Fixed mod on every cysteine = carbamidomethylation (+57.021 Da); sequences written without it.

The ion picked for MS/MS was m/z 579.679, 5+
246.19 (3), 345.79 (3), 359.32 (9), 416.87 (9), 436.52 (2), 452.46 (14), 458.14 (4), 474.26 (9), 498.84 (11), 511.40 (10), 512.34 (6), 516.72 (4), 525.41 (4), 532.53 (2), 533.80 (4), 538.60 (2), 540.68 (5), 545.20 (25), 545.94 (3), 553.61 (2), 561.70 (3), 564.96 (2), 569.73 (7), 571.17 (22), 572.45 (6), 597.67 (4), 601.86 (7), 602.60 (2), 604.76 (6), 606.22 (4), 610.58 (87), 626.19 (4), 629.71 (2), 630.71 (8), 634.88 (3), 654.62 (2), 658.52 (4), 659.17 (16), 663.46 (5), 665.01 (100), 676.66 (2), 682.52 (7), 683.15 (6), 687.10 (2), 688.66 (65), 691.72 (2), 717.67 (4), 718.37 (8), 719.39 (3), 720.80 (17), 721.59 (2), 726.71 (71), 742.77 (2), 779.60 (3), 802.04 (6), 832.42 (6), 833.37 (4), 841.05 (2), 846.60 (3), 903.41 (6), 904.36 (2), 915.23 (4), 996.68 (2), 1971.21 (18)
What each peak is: 915.23 y15(2+), 610.58 y15(3+), 996.68 y16(2+), 665.01 y16(3+), 688.66 y17(3+), 726.71 y18(3+), 246.19 b2, 359.32 b3, 474.26 b4, 571.17 b5, 718.37 b6, 832.42 b7, 416.87 b7(2+), 903.41 b8, 452.46 b8(2+), 533.80 b9(2+), 720.80 y18-NH3(3+) or y18-H2O(3+), 719.39 b6 13C, 833.37 b7 13C, 904.36 b8 13C
Sequence: MNIDPFNAYTDENIWHALQHSHLK
P(correct): 90%
Alternative assignments: none found
PTMs: none
Elemental formula: C130H188N36O38S
Monoisotopic mass: 2893.3606 Da
Explained intensity: 66%
Bond coverage: 8 of 23
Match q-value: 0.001
Neutral mass: 2893.359 Da

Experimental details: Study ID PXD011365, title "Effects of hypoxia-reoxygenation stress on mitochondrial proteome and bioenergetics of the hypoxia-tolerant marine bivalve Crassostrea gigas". The sample was sourced from Magallana gigas. Sample details: material: gill mitochondria; extract: phosphoprotein-enriched mitochondrial proteins. The digest was prepared with trypsin. The fragment scans are low resolution (about ±0.5 m/z).